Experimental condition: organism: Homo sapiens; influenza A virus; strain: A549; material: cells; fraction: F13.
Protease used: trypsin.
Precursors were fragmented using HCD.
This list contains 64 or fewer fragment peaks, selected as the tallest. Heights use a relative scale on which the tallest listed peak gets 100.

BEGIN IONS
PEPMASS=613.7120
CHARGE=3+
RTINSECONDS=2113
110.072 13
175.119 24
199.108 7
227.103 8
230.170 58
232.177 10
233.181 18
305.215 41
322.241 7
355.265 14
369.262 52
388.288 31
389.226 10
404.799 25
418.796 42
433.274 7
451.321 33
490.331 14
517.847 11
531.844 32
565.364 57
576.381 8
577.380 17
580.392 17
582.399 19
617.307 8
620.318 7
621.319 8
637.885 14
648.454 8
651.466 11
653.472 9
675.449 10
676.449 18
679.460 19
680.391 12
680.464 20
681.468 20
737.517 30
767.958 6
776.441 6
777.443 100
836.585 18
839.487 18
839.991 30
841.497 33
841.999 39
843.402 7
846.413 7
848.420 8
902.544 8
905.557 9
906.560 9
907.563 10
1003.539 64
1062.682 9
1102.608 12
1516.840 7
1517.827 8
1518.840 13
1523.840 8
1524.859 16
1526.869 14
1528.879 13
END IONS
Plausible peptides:
* [+304.2071]-K[+304.2071]VPEPDNK[+304.2071], 0.99
Mass error: +3.2 ppm | Protein: DNA topoisomerase 1 (TOP1, P11387) | Taxon: Homo sapiens | Observed mass: 1838.114 Da | Order taken from the database: P3-E4
Matched peaks: tag ion (305.215), b1^2 (369.262), y4^2 (389.226), b2^2 (418.796), y1 (451.321), b4^2 (531.844), y2 (565.364), b6^2 (637.885), y3 (680.391), b1 (737.517), y4 (777.443), b2 (836.585), y6 (1003.539), b4 (1062.682), y7 (1102.608)